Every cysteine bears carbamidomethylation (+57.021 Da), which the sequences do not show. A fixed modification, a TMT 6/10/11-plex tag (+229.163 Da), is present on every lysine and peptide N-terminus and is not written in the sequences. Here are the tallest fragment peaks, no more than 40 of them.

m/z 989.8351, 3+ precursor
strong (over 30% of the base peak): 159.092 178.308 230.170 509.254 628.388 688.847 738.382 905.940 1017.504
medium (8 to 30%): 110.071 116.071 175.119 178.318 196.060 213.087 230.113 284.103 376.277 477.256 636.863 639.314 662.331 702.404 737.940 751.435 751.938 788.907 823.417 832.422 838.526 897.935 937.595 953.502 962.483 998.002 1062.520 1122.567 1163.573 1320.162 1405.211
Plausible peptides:
  RPASNM(+15.99)DPYVVTSM(+15.99)IAETTLLWNP: 0.99
PTMs: oxidation on M6 and oxidation on M14
Mass error: +3.8 ppm
Intensity explained: 52%
Bond coverage: 13 of 23
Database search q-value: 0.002
Precursor neutral mass: 2966.483 Da
Order not shown by the fragments: R1-D7, P8-Y9, L20-W22
Fragment ions:
y1: 116.071
imm(W): 159.092
y2-NH3: 213.087
y2: 230.113
tag ion: 230.170
b7^2: 509.254
b9^2: 639.314
b10^2: 688.847
b11^2: 738.382
b12^2: 788.907
b13-H2O^2: 823.417
b13^2: 832.422
b14^2: 905.940
b7-CH4SO: 953.502
b15^2: 962.483
b16^2: 998.002
b7: 1017.504
b17^2: 1062.520
b19^2: 1163.573

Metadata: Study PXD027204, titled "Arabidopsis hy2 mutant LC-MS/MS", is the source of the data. Taxon: Arabidopsis thaliana. Peptides were generated by digestion with trypsin. Instrument: Orbitrap Fusion Lumos (fragmentation by HCD).